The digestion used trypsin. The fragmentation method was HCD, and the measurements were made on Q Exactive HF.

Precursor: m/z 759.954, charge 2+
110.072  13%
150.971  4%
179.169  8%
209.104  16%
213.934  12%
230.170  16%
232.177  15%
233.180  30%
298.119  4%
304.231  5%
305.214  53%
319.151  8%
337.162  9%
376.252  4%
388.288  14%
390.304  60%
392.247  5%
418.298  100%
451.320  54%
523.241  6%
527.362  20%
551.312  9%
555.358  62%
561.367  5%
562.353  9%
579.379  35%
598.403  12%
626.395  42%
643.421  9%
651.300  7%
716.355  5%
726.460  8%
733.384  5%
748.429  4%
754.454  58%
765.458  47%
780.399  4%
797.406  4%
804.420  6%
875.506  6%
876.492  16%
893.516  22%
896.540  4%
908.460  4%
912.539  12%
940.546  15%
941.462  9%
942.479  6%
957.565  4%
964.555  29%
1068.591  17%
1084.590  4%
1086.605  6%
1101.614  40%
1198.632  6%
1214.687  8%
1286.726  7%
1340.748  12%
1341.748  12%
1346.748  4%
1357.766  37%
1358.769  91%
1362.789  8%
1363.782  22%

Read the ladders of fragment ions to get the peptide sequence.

Since the precursor at m/z 759.954 has charge 2+, its neutral mass is 1517.893 Da.

Here is the y series, read from the C-terminus and starting from water plus a proton (19.018):
y1 451.320: +432.302 = K(+304.21)
y2 579.379: +128.059 = Q
y3 765.458: +186.079 = W
y4 893.516: +128.058 = Q
y5 964.555: +71.039 = A
y6 1101.614: +137.059 = H
Beyond the last y ion, up to the whole peptide (MH+): 417.29 = L/I with the terminal +304.21

In the b series, reading runs from the N-terminus and begins at a proton (1.007):
b1 418.298: +417.291 = L/I with the terminal +304.21
b2 555.358: +137.060 = H
b3 626.395: +71.037 = A
b4 754.454: +128.059 = Q
b6 1068.591: +314.137 = a gap that may be Q + W (this step gives no order)
MH+ minus water minus the last b ion: 432.30 = K(+304.21)

We match the spectrum to [+304.2071]-IHAQWQK[+304.2071], calculated mass 1517.896 Da. These steps cannot tell L from I.

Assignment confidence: 0.99
Interpreted peaks: y(1) (451.320), y(2) (579.379), y(3) (765.458), y(4) (893.516), y(5) (964.555), y(6) (1101.614), y(6)++ (551.312), b(1) (418.298), b(2) (555.358), b(3) (626.395), b(4) (754.454), b(6) (1068.591), y(2)-H2O (561.367), y(2)-NH3 (562.353), y(3)-NH3 (748.429), y(4)-H2O (875.506), y(4)-NH3 (876.492), y(6)-NH3 (1084.590), a(1) (390.304), a(2) (527.362), a(3) (598.403), a(4) (726.460), internal-HA (209.104), internal-HAQ (337.162), internal-HAQW (523.241), Imm-H (110.072), tag ion (305.214)